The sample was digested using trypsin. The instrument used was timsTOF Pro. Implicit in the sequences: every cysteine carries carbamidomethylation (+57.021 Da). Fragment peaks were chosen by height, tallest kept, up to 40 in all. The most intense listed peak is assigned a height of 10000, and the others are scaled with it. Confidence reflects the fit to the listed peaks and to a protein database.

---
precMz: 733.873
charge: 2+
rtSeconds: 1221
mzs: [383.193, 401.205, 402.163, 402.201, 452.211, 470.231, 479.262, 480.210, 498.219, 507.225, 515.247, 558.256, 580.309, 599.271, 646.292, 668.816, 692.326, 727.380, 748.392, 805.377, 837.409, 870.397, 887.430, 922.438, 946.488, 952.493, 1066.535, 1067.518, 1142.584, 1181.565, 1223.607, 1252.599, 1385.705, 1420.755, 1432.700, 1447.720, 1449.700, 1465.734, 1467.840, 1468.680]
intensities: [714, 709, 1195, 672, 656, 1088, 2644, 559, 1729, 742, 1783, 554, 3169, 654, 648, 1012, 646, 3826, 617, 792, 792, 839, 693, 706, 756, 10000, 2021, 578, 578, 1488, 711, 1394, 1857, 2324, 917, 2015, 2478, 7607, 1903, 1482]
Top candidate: LTADNPQFTFNAK
Conf.: 99%
Also possible: none close
Mods: none
Elemental formula: C66H99N17O21
Theoretical neutral mass: 1465.7201 Da
Bonds covered: 7 of 12
Source protein: Sporozoite invasion-associated protein 1 (PBANKA_1006200, A0A509AKI6)
Location: 137-149
Protein's organism: Plasmodium berghei
Observed mass: 1465.731 Da
Residues the ladder does not order: L1-T2, P6-Q7, F10-K13
Marked peaks: y4 at 479.26 | y5 at 580.31 | y6 at 727.38 | y8 at 952.49 | y9 at 1066.54 | y10 at 1181.57 | y11 at 1252.60 | b4 at 401.21 | b5 at 515.25 | b8 at 887.43 | y12-NH3^2 at 668.82 | b4-H2O at 383.19 | b5-NH3 at 498.22 | b8-NH3 at 870.40 | TADN internal at 402.16